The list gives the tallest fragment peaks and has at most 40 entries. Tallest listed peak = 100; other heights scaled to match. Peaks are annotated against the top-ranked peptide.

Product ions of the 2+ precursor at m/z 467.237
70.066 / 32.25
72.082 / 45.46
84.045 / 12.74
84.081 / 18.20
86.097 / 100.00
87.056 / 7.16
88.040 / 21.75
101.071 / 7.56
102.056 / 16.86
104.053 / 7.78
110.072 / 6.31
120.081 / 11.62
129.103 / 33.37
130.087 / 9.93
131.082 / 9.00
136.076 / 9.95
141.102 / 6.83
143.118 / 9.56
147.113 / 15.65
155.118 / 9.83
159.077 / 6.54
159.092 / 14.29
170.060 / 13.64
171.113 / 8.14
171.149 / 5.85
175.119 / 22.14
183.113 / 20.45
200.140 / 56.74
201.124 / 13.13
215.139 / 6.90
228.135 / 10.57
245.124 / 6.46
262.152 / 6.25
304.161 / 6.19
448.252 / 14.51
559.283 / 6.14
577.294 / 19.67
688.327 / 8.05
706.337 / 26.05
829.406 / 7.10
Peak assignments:
  175.12 y(1)+
  262.15 y(2)+
  448.25 y(4)+
  577.29 y(5)+
  706.34 y(6)+
  228.14 b(2)+
  245.12 y(2)-NH3+
  559.28 y(5)-H2O+
  688.33 y(6)-H2O+
  87.06 a(1)+
  200.14 a(2)+
  72.08 V immonium
  84.05 E-H2O immonium
  86.10 L/I immonium
  102.06 E immonium
Proposed peptides:
1. NLEESVSR (confident)
Modified residues: none
Molecular formula: C37H64N12O16
Calculated mass: 932.4563 Da
Intensity explained: 54%
Cleavages seen: 5 of 7
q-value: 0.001
Precursor neutral mass: 932.459 Da

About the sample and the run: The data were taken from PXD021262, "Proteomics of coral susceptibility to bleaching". The sample: organism: Montipora capitata; material: coral tissue and skeletal matrix. For digestion, trypsin was used. Spectra from Q Exactive, fragmentation method HCD.